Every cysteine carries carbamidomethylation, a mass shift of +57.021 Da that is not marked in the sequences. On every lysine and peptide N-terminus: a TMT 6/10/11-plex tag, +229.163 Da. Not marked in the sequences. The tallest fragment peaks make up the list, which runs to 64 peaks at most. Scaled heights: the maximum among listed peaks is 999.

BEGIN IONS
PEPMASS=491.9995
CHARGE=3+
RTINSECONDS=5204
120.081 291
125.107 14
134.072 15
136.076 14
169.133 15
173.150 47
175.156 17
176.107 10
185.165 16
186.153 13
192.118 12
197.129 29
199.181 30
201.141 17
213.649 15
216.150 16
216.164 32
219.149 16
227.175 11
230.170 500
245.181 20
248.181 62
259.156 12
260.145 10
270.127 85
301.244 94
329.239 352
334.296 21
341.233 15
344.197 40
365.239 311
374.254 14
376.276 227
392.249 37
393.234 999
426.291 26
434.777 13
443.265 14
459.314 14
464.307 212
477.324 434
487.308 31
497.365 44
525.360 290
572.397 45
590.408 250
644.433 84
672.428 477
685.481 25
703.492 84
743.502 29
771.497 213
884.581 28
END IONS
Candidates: {"VPVFVILTK": 0.99}
Formula: C67[13C]8H126N12[15N]2O15
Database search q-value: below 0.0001
Neutral mass: 1472.977 Da
Order not fixed by the main ion series: none
Explained peaks: [(120.081, "F immonium"), (169.133, "int(PV-CO)"), (197.129, "int(PV)"), (199.181, "int(IL-CO)"), (227.175, "int(IL)"), (230.170, "cleaved tag"), (301.244, "a1"), (329.239, "b1"), (344.197, "int(PVF)"), (376.276, "y1"), (426.291, "b2"), (443.265, "int(PVFV)"), (459.314, "y2-H2O"), (477.324, "y2"), (497.365, "a3"), (525.360, "b3"), (572.397, "y3-H2O"), (590.408, "y3"), (644.433, "a4"), (672.428, "b4"), (685.481, "y4-H2O"), (703.492, "y4"), (743.502, "a5"), (771.497, "b5"), (884.581, "b6")]

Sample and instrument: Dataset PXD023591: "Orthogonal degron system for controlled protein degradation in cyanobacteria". This sample is of Synechococcus elongatus PCC 7942 = FACHB-805 origin. Recorded for this sample: strain: PCC 7942; method: TMT labelling, nanoLC-MS/MS Q Exactive HF-X, HCD DDA; mixed conditions: uninduced, 2 h induced, 4 h induced degron system (3 replicates each). The proteins were cleaved with trypsin.